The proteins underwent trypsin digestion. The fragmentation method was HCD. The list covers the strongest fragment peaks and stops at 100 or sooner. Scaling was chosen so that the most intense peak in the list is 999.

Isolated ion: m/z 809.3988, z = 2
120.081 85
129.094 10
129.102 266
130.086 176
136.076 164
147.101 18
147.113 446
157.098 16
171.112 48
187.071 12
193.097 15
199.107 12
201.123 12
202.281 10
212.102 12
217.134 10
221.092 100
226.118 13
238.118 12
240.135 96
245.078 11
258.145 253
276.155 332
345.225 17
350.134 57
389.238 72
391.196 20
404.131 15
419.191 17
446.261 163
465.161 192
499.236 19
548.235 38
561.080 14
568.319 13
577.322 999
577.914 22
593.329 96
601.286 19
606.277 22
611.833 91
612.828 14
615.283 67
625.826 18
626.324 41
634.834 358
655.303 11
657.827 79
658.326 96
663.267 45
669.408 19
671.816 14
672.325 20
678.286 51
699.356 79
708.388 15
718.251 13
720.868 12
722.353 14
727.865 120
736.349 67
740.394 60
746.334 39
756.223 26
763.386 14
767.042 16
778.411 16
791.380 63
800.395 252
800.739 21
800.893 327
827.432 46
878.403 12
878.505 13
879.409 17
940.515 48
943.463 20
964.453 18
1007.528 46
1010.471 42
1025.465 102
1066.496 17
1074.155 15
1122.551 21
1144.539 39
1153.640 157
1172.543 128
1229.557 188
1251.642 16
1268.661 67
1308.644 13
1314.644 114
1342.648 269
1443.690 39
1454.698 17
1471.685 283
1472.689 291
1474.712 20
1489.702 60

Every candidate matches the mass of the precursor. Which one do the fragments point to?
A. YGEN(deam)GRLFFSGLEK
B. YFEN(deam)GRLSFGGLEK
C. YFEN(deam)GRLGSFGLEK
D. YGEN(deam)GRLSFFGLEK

Answer: D
Matched ions (b and y): 24 for A, 12 for B, 14 for C and 27 for D.

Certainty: firm
Peak labels: 120.081 immonium F | 129.102 y1-H2O | 130.086 y1-NH3 | 136.076 immonium Y | 147.113 y1 | 171.112 int. GL | 187.071 int. GE | 193.097 a2 | 201.123 int. LS | 221.092 b2 | 245.078 int. EN(deam) | 258.145 y2-H2O | 276.155 y2 | 350.134 b3 | 389.238 y3 | 446.261 y4 | 465.161 b4 | 568.319 y10-H2O(2+) | 577.322 y10(2+) | 593.329 y5 | 606.277 b11-H2O(2+) | 615.283 b11(2+) | 625.826 y11-H2O(2+) | 626.324 y11-NH3(2+) | 634.834 y11(2+) | 671.816 b12(2+) | 678.286 b6 | 699.356 y12(2+) | 727.865 y13(2+) | 736.349 b13(2+) | 740.394 y6 | 800.395 parent-H2O(2+) | 800.893 parent-NH3(2+) | 827.432 y7 | 878.403 b8 | 940.515 y8 | 1025.465 b9 | 1144.539 a10 | 1153.640 y10 | 1172.543 b10 | 1229.557 b11 | 1251.642 y11-NH3 | 1268.661 y11 | 1314.644 a12 | 1342.648 b12 | 1443.690 a13 | 1471.685 b13 | 1472.689 b13+i